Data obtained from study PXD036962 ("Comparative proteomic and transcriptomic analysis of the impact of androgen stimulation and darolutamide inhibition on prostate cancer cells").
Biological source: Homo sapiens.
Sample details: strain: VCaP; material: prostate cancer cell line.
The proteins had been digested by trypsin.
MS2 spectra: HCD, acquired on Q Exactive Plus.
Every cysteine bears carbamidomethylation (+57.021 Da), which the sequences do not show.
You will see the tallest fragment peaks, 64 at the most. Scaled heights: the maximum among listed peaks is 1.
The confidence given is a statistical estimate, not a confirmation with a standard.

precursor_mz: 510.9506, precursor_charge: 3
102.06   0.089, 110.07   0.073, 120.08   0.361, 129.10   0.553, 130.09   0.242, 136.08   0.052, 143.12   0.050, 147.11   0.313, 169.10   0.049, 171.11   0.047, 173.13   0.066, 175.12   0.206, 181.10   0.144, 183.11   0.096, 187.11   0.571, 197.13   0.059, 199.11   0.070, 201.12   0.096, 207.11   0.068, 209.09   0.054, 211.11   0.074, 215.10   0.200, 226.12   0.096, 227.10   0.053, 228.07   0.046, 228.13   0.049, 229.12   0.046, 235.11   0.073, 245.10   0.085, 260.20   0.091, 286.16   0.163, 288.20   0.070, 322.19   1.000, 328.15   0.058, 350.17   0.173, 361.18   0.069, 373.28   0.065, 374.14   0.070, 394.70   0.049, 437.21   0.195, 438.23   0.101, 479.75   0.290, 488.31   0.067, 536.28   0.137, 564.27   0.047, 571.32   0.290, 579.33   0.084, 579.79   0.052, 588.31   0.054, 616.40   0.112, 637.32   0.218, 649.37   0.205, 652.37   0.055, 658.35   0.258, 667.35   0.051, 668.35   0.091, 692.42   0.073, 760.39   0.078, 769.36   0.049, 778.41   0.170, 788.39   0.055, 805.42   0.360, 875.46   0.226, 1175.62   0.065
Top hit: LNKDN(deam)DTLKDLLK
Match confidence: 85%
Not ruled out: something unlisted (15%)
Elemental formula: C66H115N17O24; Monoisotopic mass: 1529.8301 Da; Mass error: -0.1 ppm; Intensity explained: 20%; Bond coverage: 7 of 12; Neutral mass: 1529.830 Da; Order taken from the database: L1-N2, D4-L8
Peak assignments: y1 (147.11); y2 (260.20); y3 (373.28); y4 (488.31); y5 (616.40); y10 (1175.62); y10 2+ (588.31); y11 2+ (652.37); b2 (228.13); b10 2+ (579.79); y1-H2O (129.10); y1-NH3 (130.09); b2-NH3 (211.11)